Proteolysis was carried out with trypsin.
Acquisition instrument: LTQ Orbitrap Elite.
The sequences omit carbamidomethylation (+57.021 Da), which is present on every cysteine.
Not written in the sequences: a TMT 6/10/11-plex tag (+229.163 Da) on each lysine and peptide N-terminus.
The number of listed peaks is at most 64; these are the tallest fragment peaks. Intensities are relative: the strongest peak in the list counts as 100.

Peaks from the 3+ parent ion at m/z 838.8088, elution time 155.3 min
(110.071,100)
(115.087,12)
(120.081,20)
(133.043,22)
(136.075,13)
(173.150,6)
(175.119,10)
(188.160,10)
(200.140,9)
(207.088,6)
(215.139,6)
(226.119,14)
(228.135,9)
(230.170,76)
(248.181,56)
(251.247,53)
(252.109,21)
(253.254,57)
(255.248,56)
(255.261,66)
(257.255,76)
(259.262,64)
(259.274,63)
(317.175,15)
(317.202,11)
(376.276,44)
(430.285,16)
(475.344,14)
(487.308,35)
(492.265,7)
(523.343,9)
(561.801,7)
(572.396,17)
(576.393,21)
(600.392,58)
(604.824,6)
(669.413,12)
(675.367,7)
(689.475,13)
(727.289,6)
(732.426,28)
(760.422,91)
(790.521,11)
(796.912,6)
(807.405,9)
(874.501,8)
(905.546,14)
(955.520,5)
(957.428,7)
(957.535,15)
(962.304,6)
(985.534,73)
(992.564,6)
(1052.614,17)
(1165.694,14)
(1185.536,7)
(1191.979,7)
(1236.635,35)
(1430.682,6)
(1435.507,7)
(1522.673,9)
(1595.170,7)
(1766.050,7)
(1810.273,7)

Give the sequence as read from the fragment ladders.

Precursor (3+) at m/z 838.8088: neutral mass 2513.405 Da.

The y ions, taken from the C-terminus, build up from water plus a proton (19.018):
y1 376.276: +357.258 = K(+229.16)
y2 475.344: +99.068 = V
y3 576.393: +101.049 = T
y4 689.475: +113.082 = L/I
y5 790.521: +101.046 = T
y6 905.546: +115.025 = D
y7 1052.614: +147.068 = F
y8 1165.694: +113.080 = L/I
Delta mass, final y ion to intact peptide (MH+): 1348.72 = a gap (residues unknown)

b-ion series, N-terminus onward, starting at 1.007 (a proton):
b1 317.202: +316.195 = S with the terminal +229.16
b2 430.285: +113.083 = L/I
b3 487.308: +57.023 = G
b4 600.392: +113.084 = L/I
b5 760.422: +160.030 = C(+57.02)
b7 985.534: +225.112 = a mass that would fit P + Q
b9 1236.635: +251.101 = a mass that would fit H + N

Between the cleavages of b 1236.635 and y 1165.694, by the precursor mass: 113.09 = L/I

Reading, N- to C-terminus: SLGLC[225.112 Da][251.101 Da]LLFDTLTVK (unresolved stretches are given as masses). Leu and Ile weigh the same, so both are written L.

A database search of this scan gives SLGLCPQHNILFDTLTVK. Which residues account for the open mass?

225.112: PQ, 225.111 by calculation
251.101: HN, 251.102 by calculation
Peptide mass: 2513.408 Da (calculated).

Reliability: confident, 99%
Assigned peaks: y1 = 376.276; y2 = 475.344; y3 = 576.393; y4 = 689.475; y5 = 790.521; y6 = 905.546; y7 = 1052.614; y8 = 1165.694; b1 = 317.202; b2 = 430.285; b3 = 487.308; b4 = 600.392; b5 = 760.422; b7 = 985.534; b8++ = 561.801; b9 = 1236.635; b10++ = 675.367; a4 = 572.396; a5 = 732.426; a7 = 957.535; Imm-H = 110.071; Imm-F = 120.081; Imm-C(cam) = 133.043; intact tag = 230.170